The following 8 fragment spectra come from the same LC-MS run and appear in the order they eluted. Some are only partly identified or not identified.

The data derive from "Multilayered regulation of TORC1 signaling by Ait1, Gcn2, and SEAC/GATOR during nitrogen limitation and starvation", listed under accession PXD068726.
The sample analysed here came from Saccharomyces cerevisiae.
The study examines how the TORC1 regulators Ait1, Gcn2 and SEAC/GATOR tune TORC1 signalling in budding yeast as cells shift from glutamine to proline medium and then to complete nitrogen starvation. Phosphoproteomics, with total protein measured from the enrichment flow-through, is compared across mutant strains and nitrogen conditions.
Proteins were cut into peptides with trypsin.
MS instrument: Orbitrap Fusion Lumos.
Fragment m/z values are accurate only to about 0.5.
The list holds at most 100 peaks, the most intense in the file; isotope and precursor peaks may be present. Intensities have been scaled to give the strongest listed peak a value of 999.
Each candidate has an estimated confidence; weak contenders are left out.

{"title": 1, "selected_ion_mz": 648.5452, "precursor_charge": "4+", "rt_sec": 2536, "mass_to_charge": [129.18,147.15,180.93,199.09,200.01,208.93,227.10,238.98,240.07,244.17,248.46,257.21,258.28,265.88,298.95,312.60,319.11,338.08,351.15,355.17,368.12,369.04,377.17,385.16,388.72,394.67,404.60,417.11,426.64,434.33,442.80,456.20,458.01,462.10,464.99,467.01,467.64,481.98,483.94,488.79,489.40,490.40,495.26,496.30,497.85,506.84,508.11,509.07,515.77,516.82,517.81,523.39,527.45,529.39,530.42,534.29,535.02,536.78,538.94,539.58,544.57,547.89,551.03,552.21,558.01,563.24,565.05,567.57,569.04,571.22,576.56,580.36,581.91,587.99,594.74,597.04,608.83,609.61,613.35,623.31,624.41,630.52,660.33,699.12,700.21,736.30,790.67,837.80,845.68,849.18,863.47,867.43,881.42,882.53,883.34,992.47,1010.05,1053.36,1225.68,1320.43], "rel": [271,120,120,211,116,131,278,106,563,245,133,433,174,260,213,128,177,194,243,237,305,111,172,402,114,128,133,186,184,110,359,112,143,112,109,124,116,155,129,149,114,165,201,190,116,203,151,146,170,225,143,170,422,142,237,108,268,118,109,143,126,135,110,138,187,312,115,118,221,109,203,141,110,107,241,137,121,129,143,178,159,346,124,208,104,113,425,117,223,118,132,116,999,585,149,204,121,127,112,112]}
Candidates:
1. QQQQQQDQPEQSEQPEQHQDK (prob. 0.90)
Peak identities: 147.15: y1 +K; 881.42: y7; 1225.68: y10 +SEQ; 790.67: y13^2 +PEQ; 257.21: b2 +QQ; 385.16: b3 +Q; 442.80: b7^2; 244.17: y2-H2O; 863.47: y7-H2O; 992.47: y8-NH3; 240.07: b2-NH3; 368.12: b3-NH3; 623.31: b5-H2O; 867.43: b7-NH3; 129.18: y1-H2O or b2^2; 495.26: b4-H2O or y12^3; 527.45: y4 or y13^3; 613.35: y10^2 or a5; 882.53: y7 M+1

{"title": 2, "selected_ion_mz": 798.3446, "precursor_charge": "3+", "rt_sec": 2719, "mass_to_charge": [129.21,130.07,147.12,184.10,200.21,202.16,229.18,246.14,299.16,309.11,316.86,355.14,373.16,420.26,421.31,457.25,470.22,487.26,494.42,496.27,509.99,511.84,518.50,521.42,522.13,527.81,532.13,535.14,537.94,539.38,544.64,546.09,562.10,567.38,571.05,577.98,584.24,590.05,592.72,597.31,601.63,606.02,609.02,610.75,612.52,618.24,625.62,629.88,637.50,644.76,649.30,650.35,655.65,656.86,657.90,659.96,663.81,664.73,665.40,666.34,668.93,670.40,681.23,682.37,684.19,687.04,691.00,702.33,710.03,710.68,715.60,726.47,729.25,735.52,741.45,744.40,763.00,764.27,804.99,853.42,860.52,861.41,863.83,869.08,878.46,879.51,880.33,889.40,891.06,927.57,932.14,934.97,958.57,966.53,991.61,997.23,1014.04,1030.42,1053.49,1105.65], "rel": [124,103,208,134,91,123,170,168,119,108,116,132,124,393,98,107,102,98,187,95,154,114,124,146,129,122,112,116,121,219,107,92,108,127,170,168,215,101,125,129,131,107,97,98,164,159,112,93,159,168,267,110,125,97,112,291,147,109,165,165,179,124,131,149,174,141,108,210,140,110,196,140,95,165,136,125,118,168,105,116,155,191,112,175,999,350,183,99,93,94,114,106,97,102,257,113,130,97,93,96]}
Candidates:
1. GSNNNNNNNGSSNNINDNDSSVK (prob. 0.99)
Peak identities: 147.12: y1 +K; 246.14: y2 +V; 420.26: y4 +SS; 649.30: y6 +ND; 764.27: y7 +D; 878.46: y8 +N; 991.61: y9 +I; 1105.65: y10 +N; 373.16: b4; 487.26: b5 +N; 355.14: b4-H2O; 644.76: b13^2 or y12-H2O^2; 421.31: y4 M+1; 650.35: y6 M+1; 879.51: y8 M+1

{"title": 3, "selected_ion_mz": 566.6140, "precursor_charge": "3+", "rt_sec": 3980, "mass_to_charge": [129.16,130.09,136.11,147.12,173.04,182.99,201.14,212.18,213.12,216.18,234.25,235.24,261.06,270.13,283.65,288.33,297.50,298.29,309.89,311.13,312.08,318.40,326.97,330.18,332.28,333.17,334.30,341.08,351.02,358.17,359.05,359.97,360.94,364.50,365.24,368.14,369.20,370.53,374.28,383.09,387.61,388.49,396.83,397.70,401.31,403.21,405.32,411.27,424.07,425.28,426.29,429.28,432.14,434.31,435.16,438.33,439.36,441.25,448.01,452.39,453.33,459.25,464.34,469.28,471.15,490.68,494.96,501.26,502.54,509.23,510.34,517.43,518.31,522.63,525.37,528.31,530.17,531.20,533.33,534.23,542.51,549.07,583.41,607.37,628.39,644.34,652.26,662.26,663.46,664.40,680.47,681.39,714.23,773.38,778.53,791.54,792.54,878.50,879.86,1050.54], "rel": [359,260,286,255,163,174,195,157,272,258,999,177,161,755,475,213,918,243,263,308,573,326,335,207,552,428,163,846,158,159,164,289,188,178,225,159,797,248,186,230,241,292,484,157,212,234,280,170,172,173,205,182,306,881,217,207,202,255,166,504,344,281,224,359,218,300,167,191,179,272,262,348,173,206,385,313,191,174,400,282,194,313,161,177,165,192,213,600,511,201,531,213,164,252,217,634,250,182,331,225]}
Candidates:
1. RIVT[Phospho]NNEEEVTVSK (prob. 0.99)
Peak identities: 147.12: y1 +K; 234.25: y2 +S; 434.31: y4 +TV; 533.33: y5 +V; 662.26: y6 +E; 791.54: y7 +E; 270.13: b2 +RI; 369.20: b3 +V; 583.41: b9^2; 644.34: y6-H2O; 283.65: b5-H3PO4^2; 405.32: b7-H3PO4^2; 129.16: a1 or y1-H2O; 341.08: a3 or b6-H3PO4^2; 435.16: y4 M+1; 792.54: y7 M+1

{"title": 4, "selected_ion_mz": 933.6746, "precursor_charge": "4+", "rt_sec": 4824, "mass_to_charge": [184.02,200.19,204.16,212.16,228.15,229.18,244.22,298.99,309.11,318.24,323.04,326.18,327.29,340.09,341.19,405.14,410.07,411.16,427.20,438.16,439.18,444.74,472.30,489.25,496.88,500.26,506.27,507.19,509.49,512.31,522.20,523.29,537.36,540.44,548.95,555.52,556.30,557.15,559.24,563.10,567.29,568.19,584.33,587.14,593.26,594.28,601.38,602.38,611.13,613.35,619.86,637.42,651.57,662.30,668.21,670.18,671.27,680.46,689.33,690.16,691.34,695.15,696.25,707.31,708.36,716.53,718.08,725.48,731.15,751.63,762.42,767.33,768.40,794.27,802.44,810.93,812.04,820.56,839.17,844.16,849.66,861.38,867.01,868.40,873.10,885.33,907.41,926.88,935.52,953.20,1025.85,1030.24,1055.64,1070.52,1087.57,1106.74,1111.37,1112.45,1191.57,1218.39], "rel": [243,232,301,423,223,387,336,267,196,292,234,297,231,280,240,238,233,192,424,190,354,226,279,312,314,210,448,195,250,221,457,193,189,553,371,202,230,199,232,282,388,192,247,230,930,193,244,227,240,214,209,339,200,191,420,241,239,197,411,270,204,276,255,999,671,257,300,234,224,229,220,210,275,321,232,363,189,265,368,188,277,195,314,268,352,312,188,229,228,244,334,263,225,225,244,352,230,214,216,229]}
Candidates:
1. NNENESNAITPNNIQQDNSVSNDNGNNINSTSNGK (prob. 0.90)
Peak identities: 204.16: y2 +GK; 318.24: y3 +N; 405.14: y4 +S; 506.27: y5 +T; 593.26: y6 +S; 707.31: y7 +N; 861.38: y17^2; 229.18: b2 +NN; 340.09: b3-H2O; 670.18: b6-H2O; 1087.57: b10 or y11-H2O; 507.19: y5 M+1; 594.28: y6 M+1

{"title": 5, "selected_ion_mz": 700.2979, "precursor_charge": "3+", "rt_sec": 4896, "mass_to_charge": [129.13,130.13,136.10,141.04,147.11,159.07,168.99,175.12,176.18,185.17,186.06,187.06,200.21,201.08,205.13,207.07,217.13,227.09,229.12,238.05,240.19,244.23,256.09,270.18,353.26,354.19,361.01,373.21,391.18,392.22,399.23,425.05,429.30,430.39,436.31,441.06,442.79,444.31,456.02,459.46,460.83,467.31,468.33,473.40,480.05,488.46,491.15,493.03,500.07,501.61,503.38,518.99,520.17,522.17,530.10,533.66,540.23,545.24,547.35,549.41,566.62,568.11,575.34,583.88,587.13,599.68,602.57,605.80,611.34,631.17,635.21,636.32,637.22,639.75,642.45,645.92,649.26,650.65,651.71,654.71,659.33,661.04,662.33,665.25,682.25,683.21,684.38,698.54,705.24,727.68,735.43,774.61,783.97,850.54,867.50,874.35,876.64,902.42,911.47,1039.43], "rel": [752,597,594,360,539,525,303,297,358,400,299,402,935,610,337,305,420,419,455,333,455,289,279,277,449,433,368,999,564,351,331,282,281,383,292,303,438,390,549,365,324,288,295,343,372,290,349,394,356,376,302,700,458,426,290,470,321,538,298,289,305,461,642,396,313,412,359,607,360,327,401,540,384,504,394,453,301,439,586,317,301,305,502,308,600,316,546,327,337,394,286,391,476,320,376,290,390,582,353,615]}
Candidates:
1. GES[Phospho]YQSAEQEIDHTAPEK (prob. 0.95)
Peak identities: 147.11: y1 +K; 373.21: y3 +PE; 444.31: y4 +A; 545.24: y5 +T; 682.25: y6 +H; 1039.43: y9 +EID; 684.38: y12^2 +AEQ; 187.06: b2 +GE; 651.71: b11^2; 256.09: b3-H3PO4; 705.24: b7-H3PO4; 159.07: a2; 136.10: imm. Y; 683.21: y6 M+1

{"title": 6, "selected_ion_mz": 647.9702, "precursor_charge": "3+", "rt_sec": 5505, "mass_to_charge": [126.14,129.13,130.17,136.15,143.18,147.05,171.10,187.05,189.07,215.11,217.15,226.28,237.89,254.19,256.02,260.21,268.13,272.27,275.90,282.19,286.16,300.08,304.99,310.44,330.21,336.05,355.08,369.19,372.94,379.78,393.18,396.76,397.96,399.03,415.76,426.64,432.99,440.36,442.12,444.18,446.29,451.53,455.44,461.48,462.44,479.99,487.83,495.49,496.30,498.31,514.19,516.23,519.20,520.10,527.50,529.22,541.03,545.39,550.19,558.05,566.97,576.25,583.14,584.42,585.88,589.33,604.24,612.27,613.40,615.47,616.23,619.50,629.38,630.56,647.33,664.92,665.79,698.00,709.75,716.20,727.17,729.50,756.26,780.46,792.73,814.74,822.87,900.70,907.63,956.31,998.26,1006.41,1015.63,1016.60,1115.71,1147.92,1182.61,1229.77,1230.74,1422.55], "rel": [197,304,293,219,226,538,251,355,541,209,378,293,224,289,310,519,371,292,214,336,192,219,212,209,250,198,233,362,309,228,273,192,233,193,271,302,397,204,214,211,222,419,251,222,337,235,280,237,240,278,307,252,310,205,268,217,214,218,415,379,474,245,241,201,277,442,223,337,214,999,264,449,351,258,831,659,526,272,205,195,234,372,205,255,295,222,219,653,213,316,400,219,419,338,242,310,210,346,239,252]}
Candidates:
1. SES[Phospho]TEVDVDGNAIREIK (prob. 0.65)
2. SEST[Phospho]EVDVDGNAIREIK (prob. 0.30)
Peak identities, assuming the first: 147.05: y1 +K; 260.21: y2 +I; 545.39: y4 +RE; 729.50: y6 +AI; 900.70: y8 +GN; 1015.63: y9 +D; 558.05: y10^2 +V; 1229.77: y11 +D; 664.92: y12^2 +V; 576.25: y15^3 +S[Phospho]TE; 217.15: b2 +SE; 550.19: b10^2; 129.13: y1-H2O; 814.74: y15-H3PO4^2; 286.16: b3-H3PO4; 516.23: b5-H3PO4; 455.44: b8-H2O^2; 189.07: a2; 1016.60: y9 M+1; 1230.74: y11 M+1

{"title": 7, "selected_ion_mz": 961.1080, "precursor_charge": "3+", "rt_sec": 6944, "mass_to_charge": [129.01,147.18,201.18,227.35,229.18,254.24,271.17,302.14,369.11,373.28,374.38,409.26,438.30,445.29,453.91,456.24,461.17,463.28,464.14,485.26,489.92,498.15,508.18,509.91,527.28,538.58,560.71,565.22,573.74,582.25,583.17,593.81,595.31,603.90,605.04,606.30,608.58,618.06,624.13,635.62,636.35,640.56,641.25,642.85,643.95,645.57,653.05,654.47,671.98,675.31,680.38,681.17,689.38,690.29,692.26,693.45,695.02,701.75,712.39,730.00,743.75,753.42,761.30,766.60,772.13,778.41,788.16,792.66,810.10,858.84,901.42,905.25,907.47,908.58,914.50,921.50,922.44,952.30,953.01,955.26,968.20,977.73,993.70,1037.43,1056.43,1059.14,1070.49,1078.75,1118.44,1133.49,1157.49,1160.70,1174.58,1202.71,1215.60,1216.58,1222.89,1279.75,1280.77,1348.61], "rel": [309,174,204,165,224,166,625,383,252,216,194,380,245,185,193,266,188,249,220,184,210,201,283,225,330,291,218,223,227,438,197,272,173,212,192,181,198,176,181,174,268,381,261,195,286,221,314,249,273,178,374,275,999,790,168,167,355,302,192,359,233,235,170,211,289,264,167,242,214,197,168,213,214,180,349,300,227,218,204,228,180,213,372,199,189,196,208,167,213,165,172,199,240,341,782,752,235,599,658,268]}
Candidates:
1. RNS[Phospho]S[Phospho]VGKIDLGDTVPGFAAM[Oxidation]PESAASK (prob. 0.45)
2. RNS[Phospho]SVGKIDLGDT[Phospho]VPGFAAM[Oxidation]PESAASK (prob. 0.40)
3. RNSS[Phospho]VGKIDLGDT[Phospho]VPGFAAM[Oxidation]PESAASK (prob. 0.15)
Peak identities, assuming the first: 147.18: y1 +K; 463.28: y5; 689.38: y7 +PE; 907.47: y9 +AM[Oxidation]; 489.92: y10^2 +A; 1279.75: y13 +PGF; 640.56: y13^2; 1222.89: y24^2; 271.17: b2 +RN; 438.30: b3 +S[Phospho]; 761.30: b6 +S[Phospho]VG; 701.75: b12^2; 606.30: b5-H3PO4; 595.31: b11-H3PO4^2; 653.05: b12-H3PO4^2; 129.01: a1 or y1-H2O; 254.24: b4-H3PO4^2 or b2-NH3; 445.29: b7^2 or y5-H2O; 955.26: parent-H2O^3

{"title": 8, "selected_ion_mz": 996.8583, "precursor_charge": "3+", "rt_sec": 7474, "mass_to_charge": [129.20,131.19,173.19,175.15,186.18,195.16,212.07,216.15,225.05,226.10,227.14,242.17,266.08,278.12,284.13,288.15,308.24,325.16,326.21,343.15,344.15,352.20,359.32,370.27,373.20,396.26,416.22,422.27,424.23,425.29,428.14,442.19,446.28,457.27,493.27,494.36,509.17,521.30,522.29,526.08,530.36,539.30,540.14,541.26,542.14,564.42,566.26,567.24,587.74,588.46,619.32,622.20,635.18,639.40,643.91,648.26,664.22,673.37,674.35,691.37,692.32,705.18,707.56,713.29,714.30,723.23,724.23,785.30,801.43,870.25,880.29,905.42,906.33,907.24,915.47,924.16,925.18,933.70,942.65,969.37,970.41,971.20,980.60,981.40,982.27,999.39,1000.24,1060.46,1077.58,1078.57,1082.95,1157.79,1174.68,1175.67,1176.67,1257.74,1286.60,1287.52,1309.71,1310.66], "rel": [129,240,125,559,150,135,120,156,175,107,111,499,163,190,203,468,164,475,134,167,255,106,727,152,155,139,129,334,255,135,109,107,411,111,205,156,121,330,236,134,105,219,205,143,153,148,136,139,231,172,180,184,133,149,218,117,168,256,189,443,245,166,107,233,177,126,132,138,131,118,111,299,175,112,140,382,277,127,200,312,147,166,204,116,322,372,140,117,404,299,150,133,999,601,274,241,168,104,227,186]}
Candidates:
1. LQTVSQQIQPPLNVST[Phospho]PPPGIFGPQHK (prob. 0.80)
2. LQTVSQQIQPPLNVS[Phospho]TPPPGIFGPQHK (prob. 0.20)
Peak identities, assuming the first: 284.13: y2 +HK; 509.17: y4 +PQ; 566.26: y5 +G; 713.29: y6 +F; 980.60: y9 +PGI; 1077.58: y10 +P; 1174.68: y11 +P; 933.70: y17^2; 982.27: y18^2 +P; 242.17: b2 +LQ; 343.15: b3 +T; 442.19: b4 +V; 785.30: b7 +SQQ; 1257.74: y12-H3PO4; 325.16: b3-H2O; 424.23: b4-H2O; 639.40: b6-H2O; 981.40: y9 M+1; 1078.57: y10 M+1; 1175.67: y11 M+1